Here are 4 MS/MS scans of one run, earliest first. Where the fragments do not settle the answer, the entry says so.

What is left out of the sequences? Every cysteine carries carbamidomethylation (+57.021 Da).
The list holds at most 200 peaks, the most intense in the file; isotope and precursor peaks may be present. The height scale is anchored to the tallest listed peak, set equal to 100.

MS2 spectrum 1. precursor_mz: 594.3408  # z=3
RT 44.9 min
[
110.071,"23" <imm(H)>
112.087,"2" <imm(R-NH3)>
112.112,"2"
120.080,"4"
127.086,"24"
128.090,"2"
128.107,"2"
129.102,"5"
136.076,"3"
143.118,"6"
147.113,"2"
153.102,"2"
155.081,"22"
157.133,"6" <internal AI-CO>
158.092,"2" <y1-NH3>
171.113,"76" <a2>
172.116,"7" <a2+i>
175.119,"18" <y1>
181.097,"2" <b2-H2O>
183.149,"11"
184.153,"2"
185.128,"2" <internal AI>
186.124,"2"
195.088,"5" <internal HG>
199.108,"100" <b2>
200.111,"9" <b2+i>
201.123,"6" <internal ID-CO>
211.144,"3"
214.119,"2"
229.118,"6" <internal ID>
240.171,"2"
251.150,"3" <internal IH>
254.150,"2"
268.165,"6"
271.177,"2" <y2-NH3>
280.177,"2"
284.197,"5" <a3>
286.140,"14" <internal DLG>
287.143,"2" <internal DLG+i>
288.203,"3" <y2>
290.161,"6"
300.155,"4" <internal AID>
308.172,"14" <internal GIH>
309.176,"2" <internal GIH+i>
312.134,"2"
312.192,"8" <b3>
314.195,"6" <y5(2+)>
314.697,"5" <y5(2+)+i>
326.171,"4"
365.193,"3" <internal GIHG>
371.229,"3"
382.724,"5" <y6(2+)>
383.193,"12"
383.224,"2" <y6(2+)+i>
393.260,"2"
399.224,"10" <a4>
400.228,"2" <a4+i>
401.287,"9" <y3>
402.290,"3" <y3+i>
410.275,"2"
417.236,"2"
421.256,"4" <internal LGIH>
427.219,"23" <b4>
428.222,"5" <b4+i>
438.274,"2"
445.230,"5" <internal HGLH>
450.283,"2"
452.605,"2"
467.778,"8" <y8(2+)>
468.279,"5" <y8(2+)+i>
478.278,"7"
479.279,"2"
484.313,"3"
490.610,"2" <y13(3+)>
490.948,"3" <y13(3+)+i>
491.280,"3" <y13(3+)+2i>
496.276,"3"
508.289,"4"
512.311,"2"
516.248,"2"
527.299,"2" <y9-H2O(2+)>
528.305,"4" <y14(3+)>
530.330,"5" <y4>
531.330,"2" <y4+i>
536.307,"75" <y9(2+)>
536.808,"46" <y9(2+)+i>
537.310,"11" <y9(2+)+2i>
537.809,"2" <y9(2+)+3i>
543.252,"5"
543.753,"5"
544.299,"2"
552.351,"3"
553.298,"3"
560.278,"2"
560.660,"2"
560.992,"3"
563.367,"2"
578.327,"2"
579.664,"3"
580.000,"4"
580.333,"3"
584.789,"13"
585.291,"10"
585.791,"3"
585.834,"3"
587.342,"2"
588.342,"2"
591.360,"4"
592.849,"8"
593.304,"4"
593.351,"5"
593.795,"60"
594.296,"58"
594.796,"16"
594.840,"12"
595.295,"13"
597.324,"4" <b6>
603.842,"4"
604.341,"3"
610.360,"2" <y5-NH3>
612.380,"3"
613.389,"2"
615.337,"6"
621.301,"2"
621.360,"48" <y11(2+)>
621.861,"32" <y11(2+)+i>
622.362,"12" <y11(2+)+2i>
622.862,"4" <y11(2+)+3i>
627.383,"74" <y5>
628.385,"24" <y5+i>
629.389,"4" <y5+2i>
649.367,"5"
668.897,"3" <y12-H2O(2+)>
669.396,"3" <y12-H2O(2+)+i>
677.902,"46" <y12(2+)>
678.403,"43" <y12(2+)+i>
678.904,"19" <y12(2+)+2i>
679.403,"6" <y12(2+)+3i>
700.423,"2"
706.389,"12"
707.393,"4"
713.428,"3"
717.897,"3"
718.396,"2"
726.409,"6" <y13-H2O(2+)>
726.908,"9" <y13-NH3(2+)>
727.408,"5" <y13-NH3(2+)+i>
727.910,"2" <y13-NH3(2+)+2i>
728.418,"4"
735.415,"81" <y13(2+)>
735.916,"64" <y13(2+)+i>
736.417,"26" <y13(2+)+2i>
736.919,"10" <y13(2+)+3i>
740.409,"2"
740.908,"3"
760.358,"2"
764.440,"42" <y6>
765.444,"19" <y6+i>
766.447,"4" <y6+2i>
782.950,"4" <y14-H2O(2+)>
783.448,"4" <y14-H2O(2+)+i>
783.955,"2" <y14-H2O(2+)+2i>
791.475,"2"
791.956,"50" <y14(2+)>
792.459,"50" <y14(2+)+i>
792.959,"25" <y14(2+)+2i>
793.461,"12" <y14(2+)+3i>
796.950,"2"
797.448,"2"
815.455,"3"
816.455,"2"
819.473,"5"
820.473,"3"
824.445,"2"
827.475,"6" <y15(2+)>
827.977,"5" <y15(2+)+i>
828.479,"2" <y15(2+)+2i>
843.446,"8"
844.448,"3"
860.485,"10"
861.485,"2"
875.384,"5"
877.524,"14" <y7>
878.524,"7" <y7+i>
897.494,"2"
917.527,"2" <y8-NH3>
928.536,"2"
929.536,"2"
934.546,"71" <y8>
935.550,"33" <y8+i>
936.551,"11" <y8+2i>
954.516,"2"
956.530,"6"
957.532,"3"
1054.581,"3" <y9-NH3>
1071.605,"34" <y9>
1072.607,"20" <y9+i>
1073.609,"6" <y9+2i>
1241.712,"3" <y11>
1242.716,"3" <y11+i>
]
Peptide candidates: {"[+26.0157]-TAIDLGIHGLHPELIR": 0.80, "something unlisted": 0.20}
Measured neutral mass: 1780.001 Da

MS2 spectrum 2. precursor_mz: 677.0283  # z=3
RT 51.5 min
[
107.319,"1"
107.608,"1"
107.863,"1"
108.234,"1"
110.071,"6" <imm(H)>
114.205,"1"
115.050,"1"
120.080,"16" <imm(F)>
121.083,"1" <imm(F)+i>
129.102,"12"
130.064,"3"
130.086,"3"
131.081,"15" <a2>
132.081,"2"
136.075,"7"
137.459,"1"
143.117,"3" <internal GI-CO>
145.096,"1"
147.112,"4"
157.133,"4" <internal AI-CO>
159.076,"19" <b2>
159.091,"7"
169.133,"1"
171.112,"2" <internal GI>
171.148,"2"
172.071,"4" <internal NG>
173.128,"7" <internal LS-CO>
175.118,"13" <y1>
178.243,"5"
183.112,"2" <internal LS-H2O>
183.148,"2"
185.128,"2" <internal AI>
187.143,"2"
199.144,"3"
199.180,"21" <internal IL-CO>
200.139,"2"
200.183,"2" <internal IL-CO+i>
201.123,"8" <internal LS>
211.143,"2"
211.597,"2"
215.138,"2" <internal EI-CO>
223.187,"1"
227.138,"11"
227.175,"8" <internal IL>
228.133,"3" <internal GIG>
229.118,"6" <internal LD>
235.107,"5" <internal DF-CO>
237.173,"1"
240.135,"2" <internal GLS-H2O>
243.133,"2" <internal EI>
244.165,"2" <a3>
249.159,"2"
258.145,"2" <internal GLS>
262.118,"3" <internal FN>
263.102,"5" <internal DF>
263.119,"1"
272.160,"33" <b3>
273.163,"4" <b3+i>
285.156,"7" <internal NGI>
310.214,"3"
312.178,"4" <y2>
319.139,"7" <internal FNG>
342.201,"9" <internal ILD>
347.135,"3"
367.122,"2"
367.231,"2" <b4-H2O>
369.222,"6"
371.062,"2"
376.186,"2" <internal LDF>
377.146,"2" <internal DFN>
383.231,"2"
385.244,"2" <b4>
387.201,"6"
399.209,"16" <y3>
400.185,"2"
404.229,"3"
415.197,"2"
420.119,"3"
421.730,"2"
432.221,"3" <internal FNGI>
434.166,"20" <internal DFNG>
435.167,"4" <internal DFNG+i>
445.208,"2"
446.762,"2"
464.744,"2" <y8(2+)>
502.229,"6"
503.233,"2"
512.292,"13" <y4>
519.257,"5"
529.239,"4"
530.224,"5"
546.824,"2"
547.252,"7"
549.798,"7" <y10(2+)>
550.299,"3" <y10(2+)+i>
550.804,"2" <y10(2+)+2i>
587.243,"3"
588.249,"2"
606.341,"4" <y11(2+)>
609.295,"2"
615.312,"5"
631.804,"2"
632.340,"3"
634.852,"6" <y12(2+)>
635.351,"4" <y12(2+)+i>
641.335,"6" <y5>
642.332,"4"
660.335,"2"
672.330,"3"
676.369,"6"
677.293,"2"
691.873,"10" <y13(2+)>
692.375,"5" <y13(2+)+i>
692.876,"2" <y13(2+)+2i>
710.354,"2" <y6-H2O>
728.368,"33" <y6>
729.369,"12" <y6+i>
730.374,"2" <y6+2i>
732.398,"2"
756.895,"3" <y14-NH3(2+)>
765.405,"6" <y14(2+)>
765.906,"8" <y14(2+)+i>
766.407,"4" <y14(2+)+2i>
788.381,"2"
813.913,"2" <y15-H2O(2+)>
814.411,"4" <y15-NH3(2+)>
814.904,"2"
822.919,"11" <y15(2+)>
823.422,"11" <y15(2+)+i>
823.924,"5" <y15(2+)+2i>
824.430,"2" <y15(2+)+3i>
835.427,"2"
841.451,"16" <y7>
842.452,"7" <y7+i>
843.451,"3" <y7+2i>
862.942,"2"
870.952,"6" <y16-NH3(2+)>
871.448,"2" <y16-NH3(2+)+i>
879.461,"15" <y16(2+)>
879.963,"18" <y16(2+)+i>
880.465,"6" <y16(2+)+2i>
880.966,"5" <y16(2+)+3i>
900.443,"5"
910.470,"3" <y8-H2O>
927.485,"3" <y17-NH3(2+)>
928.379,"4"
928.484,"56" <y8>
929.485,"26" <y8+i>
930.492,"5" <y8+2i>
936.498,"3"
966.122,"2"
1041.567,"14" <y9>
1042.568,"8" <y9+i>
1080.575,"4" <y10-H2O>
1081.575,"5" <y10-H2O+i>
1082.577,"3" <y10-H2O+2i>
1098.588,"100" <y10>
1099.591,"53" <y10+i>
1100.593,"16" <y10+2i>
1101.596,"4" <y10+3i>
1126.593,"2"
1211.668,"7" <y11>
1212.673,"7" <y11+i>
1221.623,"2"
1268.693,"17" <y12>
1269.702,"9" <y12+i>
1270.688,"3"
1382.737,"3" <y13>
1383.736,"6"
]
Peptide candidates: {"SAILDFNGIGLSLSEISHR": 0.99}
Precursor mass error: -0.5 ppm; Organism: Prevotella intermedia; Measured neutral mass: 2028.063 Da

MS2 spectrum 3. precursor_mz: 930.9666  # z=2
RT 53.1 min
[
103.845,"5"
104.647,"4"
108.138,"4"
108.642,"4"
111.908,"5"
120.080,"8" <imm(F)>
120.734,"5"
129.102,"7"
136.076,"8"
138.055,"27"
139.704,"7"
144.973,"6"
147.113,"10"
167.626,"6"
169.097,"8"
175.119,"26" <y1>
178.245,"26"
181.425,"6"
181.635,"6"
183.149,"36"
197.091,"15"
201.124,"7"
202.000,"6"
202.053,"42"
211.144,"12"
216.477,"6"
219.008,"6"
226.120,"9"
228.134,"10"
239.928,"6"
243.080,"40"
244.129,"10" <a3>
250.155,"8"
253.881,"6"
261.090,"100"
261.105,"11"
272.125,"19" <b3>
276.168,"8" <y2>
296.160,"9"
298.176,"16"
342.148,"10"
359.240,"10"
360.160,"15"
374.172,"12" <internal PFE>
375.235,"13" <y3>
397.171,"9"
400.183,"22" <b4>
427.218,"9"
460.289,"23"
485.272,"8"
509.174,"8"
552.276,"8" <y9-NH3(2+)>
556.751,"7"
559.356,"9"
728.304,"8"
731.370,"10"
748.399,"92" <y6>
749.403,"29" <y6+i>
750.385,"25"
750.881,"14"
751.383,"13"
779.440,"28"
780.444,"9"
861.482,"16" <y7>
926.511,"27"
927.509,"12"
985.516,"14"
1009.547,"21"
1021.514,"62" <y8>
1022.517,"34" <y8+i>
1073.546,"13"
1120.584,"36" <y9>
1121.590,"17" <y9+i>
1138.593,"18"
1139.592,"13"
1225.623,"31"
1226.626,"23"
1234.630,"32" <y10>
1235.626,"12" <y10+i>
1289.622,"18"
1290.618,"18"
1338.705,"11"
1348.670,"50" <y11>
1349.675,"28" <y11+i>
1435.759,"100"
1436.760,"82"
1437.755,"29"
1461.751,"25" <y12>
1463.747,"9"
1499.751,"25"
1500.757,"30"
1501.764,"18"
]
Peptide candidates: {"N[+0.9840]GVQLNNVCIPFEVTR": 0.90}
Precursor mass error: -0.7 ppm; Measured neutral mass: 1859.919 Da

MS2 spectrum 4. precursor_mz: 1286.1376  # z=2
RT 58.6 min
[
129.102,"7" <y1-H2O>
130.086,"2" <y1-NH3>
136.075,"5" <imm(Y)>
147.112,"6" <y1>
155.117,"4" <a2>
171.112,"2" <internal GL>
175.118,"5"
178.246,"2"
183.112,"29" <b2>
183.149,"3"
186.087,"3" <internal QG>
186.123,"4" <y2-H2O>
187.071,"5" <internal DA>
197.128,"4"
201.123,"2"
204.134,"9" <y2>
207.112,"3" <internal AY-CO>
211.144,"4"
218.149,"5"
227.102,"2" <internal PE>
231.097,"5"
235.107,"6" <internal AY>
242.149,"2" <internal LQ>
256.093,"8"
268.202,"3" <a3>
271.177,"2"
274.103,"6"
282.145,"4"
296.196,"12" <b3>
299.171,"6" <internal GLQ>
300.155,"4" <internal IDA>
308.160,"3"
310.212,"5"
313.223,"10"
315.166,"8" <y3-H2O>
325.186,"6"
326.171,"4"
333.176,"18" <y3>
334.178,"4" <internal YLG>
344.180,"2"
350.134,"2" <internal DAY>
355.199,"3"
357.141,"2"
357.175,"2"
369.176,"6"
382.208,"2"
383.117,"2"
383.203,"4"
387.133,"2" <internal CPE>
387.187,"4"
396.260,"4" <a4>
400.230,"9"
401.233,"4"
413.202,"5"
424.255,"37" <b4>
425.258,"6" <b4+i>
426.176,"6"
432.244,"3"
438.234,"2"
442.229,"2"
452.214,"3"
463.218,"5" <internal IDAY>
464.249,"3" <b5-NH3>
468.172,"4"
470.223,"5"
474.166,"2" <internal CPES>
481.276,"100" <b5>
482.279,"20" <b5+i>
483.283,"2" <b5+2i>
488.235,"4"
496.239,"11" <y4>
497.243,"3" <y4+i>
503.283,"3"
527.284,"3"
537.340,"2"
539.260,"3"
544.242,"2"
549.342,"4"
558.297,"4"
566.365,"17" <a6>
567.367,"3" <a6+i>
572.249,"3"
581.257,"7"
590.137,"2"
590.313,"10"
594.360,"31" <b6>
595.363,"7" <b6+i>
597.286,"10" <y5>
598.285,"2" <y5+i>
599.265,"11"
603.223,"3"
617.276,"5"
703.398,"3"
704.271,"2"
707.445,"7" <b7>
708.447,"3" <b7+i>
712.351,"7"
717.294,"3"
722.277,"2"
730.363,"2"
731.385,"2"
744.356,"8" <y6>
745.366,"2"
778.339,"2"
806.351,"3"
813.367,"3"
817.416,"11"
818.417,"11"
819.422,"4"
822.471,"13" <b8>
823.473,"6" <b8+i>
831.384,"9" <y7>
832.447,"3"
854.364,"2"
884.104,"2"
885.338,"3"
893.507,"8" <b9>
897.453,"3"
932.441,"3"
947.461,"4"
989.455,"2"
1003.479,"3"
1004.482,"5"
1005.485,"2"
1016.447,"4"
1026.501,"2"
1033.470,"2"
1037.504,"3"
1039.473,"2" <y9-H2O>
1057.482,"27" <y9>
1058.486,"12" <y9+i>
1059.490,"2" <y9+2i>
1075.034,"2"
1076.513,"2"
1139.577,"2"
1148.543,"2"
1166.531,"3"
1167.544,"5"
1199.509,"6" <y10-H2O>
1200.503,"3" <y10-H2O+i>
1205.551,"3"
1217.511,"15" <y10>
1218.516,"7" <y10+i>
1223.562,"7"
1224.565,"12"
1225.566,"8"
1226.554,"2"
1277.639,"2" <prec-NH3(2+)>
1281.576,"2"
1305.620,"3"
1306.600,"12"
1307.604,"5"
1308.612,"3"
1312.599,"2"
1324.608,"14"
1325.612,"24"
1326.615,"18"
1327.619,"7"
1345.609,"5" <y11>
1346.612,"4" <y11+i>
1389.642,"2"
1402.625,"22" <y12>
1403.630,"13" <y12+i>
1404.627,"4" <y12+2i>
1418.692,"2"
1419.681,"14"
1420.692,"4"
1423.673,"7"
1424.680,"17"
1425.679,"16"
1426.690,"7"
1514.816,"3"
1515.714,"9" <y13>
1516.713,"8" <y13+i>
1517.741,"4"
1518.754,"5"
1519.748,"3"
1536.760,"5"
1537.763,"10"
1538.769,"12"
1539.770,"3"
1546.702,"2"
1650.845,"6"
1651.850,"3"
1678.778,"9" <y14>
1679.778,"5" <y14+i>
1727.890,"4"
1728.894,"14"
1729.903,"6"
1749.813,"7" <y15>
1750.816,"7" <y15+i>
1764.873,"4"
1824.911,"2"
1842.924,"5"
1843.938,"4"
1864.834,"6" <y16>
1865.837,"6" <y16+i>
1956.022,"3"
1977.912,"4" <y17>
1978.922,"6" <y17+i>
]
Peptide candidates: {"[+26.0157]-VGLQGIIDAYLGKCPESFTYEGK": 0.90}
Precursor mass error: -4.7 ppm; Measured neutral mass: 2570.261 Da

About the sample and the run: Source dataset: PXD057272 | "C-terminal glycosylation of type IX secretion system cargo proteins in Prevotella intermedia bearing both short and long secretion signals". The sample under study is from Prevotella intermedia ATCC 25611 = DSM 20706. Recorded for this sample: strain: ATCC 25611; medium: brain-heart infusion and tryptic soy broth with hemin, vitamin K and cysteine; time: 24 h growth. The peptides result from digestion with trypsin. Spectrometer: Orbitrap Fusion Lumos.